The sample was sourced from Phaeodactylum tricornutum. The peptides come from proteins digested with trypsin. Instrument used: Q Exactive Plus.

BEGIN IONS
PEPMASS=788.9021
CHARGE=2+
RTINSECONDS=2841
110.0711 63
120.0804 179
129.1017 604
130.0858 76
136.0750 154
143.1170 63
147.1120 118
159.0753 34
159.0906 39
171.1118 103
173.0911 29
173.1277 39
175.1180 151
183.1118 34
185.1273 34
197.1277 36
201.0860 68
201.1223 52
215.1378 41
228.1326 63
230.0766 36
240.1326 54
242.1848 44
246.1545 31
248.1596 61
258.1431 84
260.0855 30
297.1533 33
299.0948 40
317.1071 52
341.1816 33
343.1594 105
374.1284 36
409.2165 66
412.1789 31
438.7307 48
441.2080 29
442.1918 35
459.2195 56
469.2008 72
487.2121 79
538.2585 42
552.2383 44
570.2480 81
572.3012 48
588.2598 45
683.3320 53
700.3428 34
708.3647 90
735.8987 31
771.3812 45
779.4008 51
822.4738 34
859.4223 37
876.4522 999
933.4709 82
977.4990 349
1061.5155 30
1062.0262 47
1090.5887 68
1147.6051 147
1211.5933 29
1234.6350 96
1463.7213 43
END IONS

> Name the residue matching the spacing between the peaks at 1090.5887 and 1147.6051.
That is a gap of 57.0164, so it matches glycine (G) (residue mass 57.0215).

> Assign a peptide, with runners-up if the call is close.
IGGDSGLTPAGLEYAR, probability 99%

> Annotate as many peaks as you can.
876.45 -> y8 | 977.50 -> y9 | 136.08 -> imm. Y | 175.12 -> y1 | 1147.61 -> y11 | 343.16 -> b4 | 171.11 -> b2 | 1234.64 -> y12 | 708.36 -> y6 | 258.14 -> int(SGL) | 487.21 -> b6 | 469.20 -> b6-H2O | 1090.59 -> y10 | 409.22 -> y3 | 228.13 -> b3 | 143.12 -> a2 | 459.22 -> a6 | 240.13 -> int(SGL-H2O) | 683.33 -> b8-H2O | 317.11 -> int(GGDS) | 779.40 -> y7 | 438.73 -> y8²⁺ | 538.26 -> y4 | 215.14 -> int(LT) | 859.42 -> y8-NH3 | 197.13 -> int(LT-H2O) | 230.08 -> int(GGD) | 246.15 -> y2 | 412.18 -> b5-H2O | 260.09 -> int(GDS)

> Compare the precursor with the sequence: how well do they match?
The calculated m/z equals 788.9019; accordingly, the error equals +0.2 ppm.

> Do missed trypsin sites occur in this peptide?
No site was missed.

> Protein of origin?
Bifunctional 6-phosphofructo-2-kinase (PF2K1, B7FPH5), residues 283 to 298.